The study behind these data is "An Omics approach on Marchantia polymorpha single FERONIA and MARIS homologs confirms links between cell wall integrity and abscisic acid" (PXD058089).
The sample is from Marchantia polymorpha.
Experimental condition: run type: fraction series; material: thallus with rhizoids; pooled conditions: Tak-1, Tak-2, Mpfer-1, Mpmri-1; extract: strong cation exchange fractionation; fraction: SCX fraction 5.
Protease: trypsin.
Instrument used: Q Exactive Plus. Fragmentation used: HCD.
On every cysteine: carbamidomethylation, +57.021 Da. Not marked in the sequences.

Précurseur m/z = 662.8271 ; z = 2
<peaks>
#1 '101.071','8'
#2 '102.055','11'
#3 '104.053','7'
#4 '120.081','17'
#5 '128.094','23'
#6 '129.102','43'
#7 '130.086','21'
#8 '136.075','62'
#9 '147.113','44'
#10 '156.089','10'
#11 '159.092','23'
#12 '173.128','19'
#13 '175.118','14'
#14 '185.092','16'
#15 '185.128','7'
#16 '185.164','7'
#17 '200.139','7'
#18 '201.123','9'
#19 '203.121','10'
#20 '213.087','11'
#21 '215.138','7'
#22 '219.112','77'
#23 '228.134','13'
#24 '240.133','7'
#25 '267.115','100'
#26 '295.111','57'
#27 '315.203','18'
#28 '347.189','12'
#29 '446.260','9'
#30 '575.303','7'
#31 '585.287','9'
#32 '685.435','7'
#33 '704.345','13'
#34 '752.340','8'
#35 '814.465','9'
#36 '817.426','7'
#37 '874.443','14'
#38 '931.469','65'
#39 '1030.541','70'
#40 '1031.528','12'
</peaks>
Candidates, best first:
* YMVGGIEEVAEK (confident, 99%)
PTMs: none
Theoretical neutral mass: 1323.6381 Da
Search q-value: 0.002
From protein: ATP synthase subunit beta (AXG93_1502s1050, A0A176WFE7)
Protein positions: 539-550
Specificity: one end was not made by the enzyme
Order taken from the database: Y1-M2, A10-E11
Ion assignments: 102.06 -> immonium E, 104.05 -> immonium M, 129.10 -> y_1-H2O+, 130.09 -> y_1-NH3+, 136.08 -> immonium Y, 147.11 -> y_1+, 228.13 -> internal GGI, 267.12 -> a_2+, 295.11 -> b_2+, 347.19 -> y_3+, 446.26 -> y_4+, 575.30 -> y_5+, 704.35 -> y_6+, 817.43 -> y_7+, 874.44 -> y_8+, 931.47 -> y_9+, 1030.54 -> y_10+